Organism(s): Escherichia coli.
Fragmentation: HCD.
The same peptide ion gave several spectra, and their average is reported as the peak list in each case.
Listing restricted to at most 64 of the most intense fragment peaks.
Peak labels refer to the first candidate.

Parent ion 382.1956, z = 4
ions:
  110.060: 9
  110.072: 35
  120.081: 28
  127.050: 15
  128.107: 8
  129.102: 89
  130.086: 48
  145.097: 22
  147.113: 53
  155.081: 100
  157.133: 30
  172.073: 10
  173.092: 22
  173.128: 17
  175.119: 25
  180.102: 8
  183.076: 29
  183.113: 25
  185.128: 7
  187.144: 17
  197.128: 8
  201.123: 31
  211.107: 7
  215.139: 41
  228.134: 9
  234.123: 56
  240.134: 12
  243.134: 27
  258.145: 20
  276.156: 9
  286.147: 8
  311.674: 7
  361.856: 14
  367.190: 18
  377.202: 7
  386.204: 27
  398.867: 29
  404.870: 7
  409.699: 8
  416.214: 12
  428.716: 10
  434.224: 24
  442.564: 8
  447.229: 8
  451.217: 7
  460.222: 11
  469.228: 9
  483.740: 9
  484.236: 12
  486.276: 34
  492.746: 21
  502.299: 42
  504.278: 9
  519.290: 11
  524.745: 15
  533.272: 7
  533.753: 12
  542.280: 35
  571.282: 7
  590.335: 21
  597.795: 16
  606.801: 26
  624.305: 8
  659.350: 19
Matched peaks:
147.113 y1 +K
276.156 y2 +E
377.202 y3 +T
434.224 y4 +G
571.282 y5 +H
286.147 y5^2+
428.716 y7^2+ +RE
492.746 y8^2+ +Q
361.856 y9^3+ +V
606.801 y10^2+ +E
404.870 y10^3+
442.564 y11^3+ +L
542.280 b5
129.102 y1-18
130.086 y1-17
258.145 y2-18
180.102 y3-18^2+
416.214 y4-18
483.740 y8-18^2+
484.236 y8-17^2+
533.272 y9-18^2+
597.795 y10-18^2+
183.076 b2-18
173.092 a2
110.072 Imm-H
Ranking:
* EALEVQREHGTEK (near certain, 99%)
PTMs: none
Intensity explained: 40%
Backbone bonds with an ion: 10 of 12
Species: Escherichia coli
Order taken from the database: E1-A2, R7-E8